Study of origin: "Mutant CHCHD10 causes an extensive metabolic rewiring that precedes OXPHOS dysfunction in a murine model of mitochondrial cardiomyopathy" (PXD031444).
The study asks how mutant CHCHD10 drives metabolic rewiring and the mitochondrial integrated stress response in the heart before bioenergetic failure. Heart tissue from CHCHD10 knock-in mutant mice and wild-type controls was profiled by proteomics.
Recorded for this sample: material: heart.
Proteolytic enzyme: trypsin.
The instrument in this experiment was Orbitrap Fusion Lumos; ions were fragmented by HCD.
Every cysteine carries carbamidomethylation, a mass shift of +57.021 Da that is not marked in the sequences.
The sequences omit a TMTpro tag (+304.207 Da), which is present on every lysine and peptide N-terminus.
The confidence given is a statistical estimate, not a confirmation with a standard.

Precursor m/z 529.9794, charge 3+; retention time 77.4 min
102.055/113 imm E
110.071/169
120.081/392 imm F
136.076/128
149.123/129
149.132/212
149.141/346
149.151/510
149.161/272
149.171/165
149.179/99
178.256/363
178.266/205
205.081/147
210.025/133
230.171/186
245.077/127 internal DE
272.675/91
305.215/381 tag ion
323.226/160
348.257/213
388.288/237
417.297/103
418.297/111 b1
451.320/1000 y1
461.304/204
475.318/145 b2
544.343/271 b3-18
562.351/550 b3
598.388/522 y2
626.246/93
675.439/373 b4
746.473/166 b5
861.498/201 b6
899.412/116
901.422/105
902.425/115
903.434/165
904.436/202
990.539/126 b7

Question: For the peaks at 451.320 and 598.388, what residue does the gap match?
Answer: The spacing comes out at 147.068. That corresponds to phenylalanine (F), residue mass 147.068.

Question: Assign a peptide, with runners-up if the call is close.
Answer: LGSLADEFK (secure)

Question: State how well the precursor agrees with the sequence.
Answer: Calculated m/z: 529.9794; error: -0.1 ppm.

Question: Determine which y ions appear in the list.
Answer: y1 and y2.

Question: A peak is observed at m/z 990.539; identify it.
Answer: m/z 990.539: b7, the first 7 residues (LGSLADE), charge 1+.